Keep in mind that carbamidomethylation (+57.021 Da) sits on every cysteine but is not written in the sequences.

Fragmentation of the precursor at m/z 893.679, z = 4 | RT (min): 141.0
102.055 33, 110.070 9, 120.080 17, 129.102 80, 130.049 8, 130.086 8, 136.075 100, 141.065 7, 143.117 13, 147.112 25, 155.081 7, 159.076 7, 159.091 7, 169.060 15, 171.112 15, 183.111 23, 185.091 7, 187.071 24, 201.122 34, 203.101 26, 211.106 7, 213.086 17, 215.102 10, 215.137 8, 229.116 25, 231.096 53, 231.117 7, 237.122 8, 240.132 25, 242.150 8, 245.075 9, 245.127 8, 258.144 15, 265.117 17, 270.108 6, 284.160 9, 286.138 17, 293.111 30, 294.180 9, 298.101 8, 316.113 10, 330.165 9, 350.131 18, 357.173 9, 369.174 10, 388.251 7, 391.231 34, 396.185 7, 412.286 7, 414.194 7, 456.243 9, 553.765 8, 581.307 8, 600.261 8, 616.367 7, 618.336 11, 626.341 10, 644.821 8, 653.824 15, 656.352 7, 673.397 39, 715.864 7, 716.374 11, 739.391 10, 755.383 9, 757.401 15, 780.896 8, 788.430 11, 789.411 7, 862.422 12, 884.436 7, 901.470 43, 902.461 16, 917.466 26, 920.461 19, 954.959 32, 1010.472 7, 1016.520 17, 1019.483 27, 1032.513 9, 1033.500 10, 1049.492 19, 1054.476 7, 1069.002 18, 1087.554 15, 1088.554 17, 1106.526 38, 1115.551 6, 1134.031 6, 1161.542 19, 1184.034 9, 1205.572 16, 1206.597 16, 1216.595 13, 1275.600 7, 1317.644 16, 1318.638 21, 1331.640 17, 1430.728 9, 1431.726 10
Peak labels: 147.112 (y1 +K), 294.180 (y2 +F), 391.231 (y3 +P), 616.367 (y5 +PK), 673.397 (y6 +G), 788.430 (y7 +D), 917.466 (y8 +E), 1016.520 (y9 +V), 1087.554 (y10 +A), 1216.595 (y11 +E), 1317.644 (y12 +T), 1430.728 (y13 +L), 715.864 (y13(2+)), 954.959 (y17(2+)), 1019.483 (y18(2+) +E), 1069.002 (y19(2+) +V), 1184.034 (y21(2+) +TE), 412.286 (b4), 656.352 (b6 +DE), 757.401 (b7 +T), 920.461 (b8 +Y), 1049.492 (b9 +E), 1106.526 (b10 +G), 553.765 (b10(2+)), 1205.572 (b11 +V), 653.824 (b12(2+) +T), 129.102 (y1-18), 130.086 (y1-17), 1010.472 (y18-18(2+)), 739.391 (b7-18), 902.461 (b8-18), 644.821 (b12-18(2+)), 240.132 (internal GVT-18), 258.144 (internal GVT), 270.108 (internal DGP), 286.138 (internal GLD), 298.101 (internal EGE-18), 316.113 (internal EGE), 330.165 (internal VTE), 350.131 (internal YEG), 102.055 (immonium E), 120.080 (immonium F), 136.075 (immonium Y), 1088.554 (y10 isotope), 1318.638 (y12 isotope), 1431.726 (y13 isotope)
Top candidate: KLGLDETYEGVTEVEGEYELTEAVEDGPKPFK (prob. 99%)
Backbone bonds with an ion: 23 of 31
Source protein: Ribosomal 60S subunit protein L5 (DASC09_039650, A0AAV5QNY9)
Order not fixed by the main ion series: K1-L4, D5-E6, G16-E19, P28-K29

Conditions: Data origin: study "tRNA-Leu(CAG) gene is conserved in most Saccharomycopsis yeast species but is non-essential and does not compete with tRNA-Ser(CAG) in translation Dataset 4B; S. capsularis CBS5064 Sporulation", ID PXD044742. Material from Saccharomycopsis capsularis was analysed. Experimental condition: strain: CBS 5064; material: cells; treatment: sporulation conditions; medium: YM agar; time: 24 days at 25 °C. Digest: trypsin. Data were collected with HCD fragmentation on Q Exactive.